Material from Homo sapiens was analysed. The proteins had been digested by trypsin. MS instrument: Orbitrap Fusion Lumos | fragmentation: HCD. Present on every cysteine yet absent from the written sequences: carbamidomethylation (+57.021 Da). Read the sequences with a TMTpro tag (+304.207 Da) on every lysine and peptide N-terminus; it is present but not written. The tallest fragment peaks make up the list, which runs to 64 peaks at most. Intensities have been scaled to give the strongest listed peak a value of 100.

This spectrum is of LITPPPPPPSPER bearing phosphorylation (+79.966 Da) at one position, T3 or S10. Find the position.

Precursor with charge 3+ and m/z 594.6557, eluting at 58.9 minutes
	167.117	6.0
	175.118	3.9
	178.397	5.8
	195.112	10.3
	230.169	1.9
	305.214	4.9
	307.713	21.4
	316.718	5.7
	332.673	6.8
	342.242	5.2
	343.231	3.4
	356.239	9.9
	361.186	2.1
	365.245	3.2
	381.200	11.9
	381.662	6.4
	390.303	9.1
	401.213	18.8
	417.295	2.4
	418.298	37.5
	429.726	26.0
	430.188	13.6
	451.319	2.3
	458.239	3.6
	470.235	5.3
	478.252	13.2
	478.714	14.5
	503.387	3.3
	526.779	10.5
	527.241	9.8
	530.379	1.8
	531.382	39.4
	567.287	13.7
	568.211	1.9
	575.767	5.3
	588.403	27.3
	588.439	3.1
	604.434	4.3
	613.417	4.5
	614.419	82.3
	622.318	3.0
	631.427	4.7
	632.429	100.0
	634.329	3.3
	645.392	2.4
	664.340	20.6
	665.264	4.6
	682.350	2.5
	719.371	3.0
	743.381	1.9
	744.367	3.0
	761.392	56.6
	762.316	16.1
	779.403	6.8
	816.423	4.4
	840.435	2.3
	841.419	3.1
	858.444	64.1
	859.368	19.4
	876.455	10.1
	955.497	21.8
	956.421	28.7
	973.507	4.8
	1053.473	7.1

The evidence from b3 at 632.429, y7 at 859.368 and y8 at 956.421 fits S10 and not T3. LITPPPPPPS[+79.9663]PER, modified at S10.

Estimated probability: 0.99
Fragment annotation:
* 167.117 = int PP-CO
* 175.118 = y1
* 195.112 = int PP
* 305.214 = tag ion
* 332.673 = y6-H3PO4(2+)
* 381.200 = y7-H3PO4(2+)
* 381.662 = y6(2+)
* 390.303 = a1
* 401.213 = y3
* 418.298 = b1
* 429.726 = y8-H3PO4(2+)
* 430.188 = y7(2+)
* 470.235 = y4-H3PO4
* 478.252 = y9-H3PO4(2+)
* 478.714 = y8(2+)
* 503.387 = a2
* 526.779 = y10-H3PO4(2+)
* 527.241 = y9(2+)
* 531.382 = b2
* 567.287 = y5-H3PO4
* 568.211 = y4
* 575.767 = y10(2+)
* 604.434 = a3
* 614.419 = b3-H2O
* 632.429 = b3
* 664.340 = y6-H3PO4
* 665.264 = y5
* 761.392 = y7-H3PO4
* 762.316 = y6
* 858.444 = y8-H3PO4
* 859.368 = y7
* 955.497 = y9-H3PO4
* 956.421 = y8
* 1053.473 = y9